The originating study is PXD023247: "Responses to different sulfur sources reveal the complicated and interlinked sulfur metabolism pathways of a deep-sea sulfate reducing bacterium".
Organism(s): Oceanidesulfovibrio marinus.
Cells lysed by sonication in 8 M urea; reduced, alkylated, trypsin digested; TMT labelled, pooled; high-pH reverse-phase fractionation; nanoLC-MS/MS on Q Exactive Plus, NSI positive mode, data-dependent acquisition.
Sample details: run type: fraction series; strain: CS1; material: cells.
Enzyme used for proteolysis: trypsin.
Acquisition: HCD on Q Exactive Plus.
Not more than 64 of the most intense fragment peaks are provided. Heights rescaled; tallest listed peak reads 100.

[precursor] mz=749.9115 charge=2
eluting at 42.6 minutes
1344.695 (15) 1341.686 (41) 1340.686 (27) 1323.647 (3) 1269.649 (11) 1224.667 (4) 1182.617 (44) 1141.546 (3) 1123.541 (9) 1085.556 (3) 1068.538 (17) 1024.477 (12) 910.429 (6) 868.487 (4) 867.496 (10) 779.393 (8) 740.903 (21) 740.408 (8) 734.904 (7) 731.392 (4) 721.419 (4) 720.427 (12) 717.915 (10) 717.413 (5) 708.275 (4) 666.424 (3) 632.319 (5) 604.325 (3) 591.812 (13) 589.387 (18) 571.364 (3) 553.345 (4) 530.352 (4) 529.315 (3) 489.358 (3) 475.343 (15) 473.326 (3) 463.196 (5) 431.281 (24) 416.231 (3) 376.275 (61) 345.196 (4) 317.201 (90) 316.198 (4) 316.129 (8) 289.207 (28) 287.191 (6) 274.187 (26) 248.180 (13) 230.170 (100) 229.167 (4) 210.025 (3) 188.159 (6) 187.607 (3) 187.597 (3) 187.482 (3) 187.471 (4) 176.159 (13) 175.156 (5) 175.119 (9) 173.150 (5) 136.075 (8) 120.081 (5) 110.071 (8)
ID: [+229.1629]-SPW[+31.9898]FMNVK[+229.1629] (probable)
Elemental formula: C64[13C]8H109N13[15N]2O17S | Calculated monoisotopic mass: 1497.8056 Da | Matched intensity: 61% | Bonds covered: 7 of 7 | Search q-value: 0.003
Annotation:
120.08	imm F
230.17	whole tag
289.21	a1
316.13	int PW[+31.9898]
317.20	b1
376.28	y1
463.20	int PW[+31.9898]F
475.34	y2
589.39	y3
591.81	y7²⁺
604.33	a3
632.32	b3
708.28	int PW[+31.9898]FMN
720.43	y4
740.90	parent-H2O²⁺
779.39	b4
867.50	y5
910.43	b5
1024.48	b6
1068.54	y6-NH3
1085.56	y6
1123.54	b7
1182.62	y7